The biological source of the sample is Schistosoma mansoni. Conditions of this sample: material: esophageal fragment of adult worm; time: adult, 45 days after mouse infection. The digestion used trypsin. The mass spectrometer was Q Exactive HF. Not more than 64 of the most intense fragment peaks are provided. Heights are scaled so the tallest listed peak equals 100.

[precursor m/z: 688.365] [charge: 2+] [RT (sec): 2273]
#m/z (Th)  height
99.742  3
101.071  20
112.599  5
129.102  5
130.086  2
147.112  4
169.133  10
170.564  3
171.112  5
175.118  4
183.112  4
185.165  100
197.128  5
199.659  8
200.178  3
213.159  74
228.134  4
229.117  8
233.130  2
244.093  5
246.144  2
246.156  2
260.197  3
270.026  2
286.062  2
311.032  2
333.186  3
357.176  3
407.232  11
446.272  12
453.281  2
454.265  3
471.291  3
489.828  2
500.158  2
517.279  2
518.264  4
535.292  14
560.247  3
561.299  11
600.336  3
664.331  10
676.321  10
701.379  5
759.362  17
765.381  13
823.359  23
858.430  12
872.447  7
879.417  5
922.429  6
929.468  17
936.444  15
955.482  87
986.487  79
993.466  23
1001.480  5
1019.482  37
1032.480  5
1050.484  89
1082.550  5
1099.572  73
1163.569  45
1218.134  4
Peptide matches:
#1 IVLGGGNTEQM[Oxidation]LK | very strong, 99%
Modified residues: oxidation on M11
Molecular formula: C58H102N16O20S
Calculated mass: 1374.7177 Da
Bonds covered: 11 of 12
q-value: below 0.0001
Observed mass: 1374.715 Da
Assignments: [(101.071, "imm. Q"), (129.102, "y1-H2O"), (130.086, "y1-NH3"), (147.112, "y1"), (171.112, "int. LG"), (185.165, "a2"), (213.159, "b2"), (228.134, "int. LGG"), (260.197, "y2"), (407.232, "y3"), (471.291, "y4-CH4SO"), (517.279, "y4-H2O"), (518.264, "y4-NH3"), (535.292, "y4"), (600.336, "y5-CH4SO"), (664.331, "y5"), (701.379, "y6-CH4SO"), (765.381, "y6"), (872.447, "y8-CH4SO"), (879.417, "y7"), (929.468, "y9-CH4SO"), (936.444, "y8"), (986.487, "y10-CH4SO"), (993.466, "y9"), (1032.480, "y10-H2O"), (1050.484, "y10"), (1099.572, "y11-CH4SO"), (1163.569, "y11")]
Likely co-fragmented peptide: IDQPVM[Oxidation]DDLSAR [z=2] - y1 175.118, b2 229.117, y2 246.156, y3 333.186, b3 357.176, y4 446.272, y5 561.299, y6 676.321, y7 823.359, y8 922.429, y9 1019.482